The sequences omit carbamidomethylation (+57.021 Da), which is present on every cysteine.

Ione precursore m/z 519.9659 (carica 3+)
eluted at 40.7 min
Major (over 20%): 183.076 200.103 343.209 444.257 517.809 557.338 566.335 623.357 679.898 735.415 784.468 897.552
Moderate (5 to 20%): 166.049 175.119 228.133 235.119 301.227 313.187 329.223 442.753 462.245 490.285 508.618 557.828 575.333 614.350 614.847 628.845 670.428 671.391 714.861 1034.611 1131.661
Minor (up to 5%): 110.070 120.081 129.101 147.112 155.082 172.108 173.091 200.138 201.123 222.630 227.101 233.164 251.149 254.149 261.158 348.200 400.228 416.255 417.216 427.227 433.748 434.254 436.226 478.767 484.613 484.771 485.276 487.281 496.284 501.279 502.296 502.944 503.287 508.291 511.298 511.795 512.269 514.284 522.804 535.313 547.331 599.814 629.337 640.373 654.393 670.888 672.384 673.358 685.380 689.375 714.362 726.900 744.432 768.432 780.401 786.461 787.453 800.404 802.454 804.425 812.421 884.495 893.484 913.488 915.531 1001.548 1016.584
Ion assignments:
ion	m/z
y1	175.119
y3	343.209
y3²⁺	172.108
y4	444.257
y4²⁺	222.630
y5	557.338
y6	670.428
y7	784.468
y8	897.552
y9	1034.611
y9²⁺	517.809
y10	1131.661
y10²⁺	566.335
y11²⁺	623.357
y12²⁺	679.898
y13³⁺	496.284
b2	200.103
b3	313.187
b4	427.227
b9	1001.548
b9²⁺	501.279
y11-H2O²⁺	614.350
y11-NH3²⁺	614.847
y12-H2O²⁺	670.888
y12-NH3²⁺	671.391
y13-NH3²⁺	735.415
b2-NH3	183.076
b8-NH3²⁺	436.226
internal LN-CO	200.138
internal LN	228.133
internal PH	235.119
internal HL	251.149
internal PHL	348.200
internal LNPH	462.245
internal PHLNL	575.333
immonium H	110.070
Leading candidate: AQLNPHLNLLTPAR
Estimated probability: 0.99
Error: -1.8 ppm | Precursor neutral mass: 1556.876 Da | Order taken from the database: P12-A13

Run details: Recorded for this sample: run type: standard. The method of fragmentation was HCD. The sample consists of synthetic peptides.